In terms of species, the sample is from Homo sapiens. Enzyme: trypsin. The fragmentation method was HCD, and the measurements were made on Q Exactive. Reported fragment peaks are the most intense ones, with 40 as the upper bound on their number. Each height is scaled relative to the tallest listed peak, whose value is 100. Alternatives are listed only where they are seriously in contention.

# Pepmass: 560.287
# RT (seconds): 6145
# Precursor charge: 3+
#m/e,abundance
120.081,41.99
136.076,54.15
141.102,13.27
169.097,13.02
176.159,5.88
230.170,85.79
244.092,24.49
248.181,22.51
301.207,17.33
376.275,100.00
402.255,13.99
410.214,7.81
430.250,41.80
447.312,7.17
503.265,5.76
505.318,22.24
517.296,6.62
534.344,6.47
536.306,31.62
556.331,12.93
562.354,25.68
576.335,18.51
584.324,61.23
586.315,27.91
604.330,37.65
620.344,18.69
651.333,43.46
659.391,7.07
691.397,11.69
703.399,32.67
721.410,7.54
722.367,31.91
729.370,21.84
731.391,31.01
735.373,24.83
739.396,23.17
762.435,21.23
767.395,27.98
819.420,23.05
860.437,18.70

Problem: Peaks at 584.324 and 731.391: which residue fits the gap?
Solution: Taking the difference yields 147.067, in agreement with phenylalanine (F), residue mass 147.068.

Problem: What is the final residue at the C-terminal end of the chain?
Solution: K = lysine.

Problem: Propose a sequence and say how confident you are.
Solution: [TMT6plex]-AEPGFEPADC[Carbamidomethyl]K[TMT6plex]
Match probability: 0.99

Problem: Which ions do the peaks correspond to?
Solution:
  376.275 y1
  230.170 intact tag
  584.324 b4
  651.333 y3
  120.081 imm(F)
  430.250 b2
  703.399 a5
  722.367 y4
  536.306 y2
  731.391 b5
  819.420 y5
  860.437 b6
  301.207 b1
  402.255 a2
  141.102 int. PA-28
  169.097 int. PA
  556.331 a4
  410.214 y5^2

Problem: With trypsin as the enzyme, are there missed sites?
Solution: Missed sites: 0.

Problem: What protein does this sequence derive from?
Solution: CCAAT/enhancer-binding protein beta (CEBPB, P17676), residues 175 to 185.

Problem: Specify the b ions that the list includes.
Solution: b1, b2, b4, b5 and b6.

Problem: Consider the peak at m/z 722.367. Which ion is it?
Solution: Assignment for m/z 722.367: y4, i.e. the last 4 residues (ADCK), charge 1+.